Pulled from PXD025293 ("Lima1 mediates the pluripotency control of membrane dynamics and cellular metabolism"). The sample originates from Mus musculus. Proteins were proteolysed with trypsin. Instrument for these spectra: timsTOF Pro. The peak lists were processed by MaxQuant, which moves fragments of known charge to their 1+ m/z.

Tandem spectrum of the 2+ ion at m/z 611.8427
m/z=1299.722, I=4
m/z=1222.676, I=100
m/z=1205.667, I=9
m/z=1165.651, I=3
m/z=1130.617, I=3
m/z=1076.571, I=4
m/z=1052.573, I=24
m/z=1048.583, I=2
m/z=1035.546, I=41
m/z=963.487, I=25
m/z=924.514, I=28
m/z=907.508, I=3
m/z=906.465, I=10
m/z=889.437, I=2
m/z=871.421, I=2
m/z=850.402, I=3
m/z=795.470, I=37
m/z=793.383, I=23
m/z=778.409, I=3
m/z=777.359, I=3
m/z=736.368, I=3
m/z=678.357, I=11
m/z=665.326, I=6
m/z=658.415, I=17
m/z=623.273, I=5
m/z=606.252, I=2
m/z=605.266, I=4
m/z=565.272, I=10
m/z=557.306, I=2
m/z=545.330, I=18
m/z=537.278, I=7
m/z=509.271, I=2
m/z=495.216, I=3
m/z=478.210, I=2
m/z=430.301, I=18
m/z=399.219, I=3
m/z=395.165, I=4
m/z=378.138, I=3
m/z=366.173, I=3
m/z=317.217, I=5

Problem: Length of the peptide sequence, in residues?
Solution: A total of 11 residues.

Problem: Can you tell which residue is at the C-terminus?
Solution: Lysine, symbol K.

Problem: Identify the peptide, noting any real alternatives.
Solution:
* GIQEHIDLGIK (confident, 99%)

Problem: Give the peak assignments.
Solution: 317.217: y3; 366.173: internal HID; 395.165: internal QEH; 430.301: y4; 495.216: internal EHID; 537.278: a5; 545.330: y5; 565.272: b5; 658.415: y6; 678.357: b6; 793.383: b7; 795.470: y7; 889.437: b8-NH3; 906.465: b8; 924.514: y8; 963.487: b9; 1035.546: y9-NH3; 1048.583: a10; 1052.573: y9; 1076.571: b10; 1165.651: y10; 1222.676: parent

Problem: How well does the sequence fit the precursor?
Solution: Expected m/z 611.8431; deviation -0.7 ppm.

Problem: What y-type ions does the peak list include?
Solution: y3, y4, y5, y6, y7, y8, y9 and y10.

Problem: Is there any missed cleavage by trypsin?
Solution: No, none.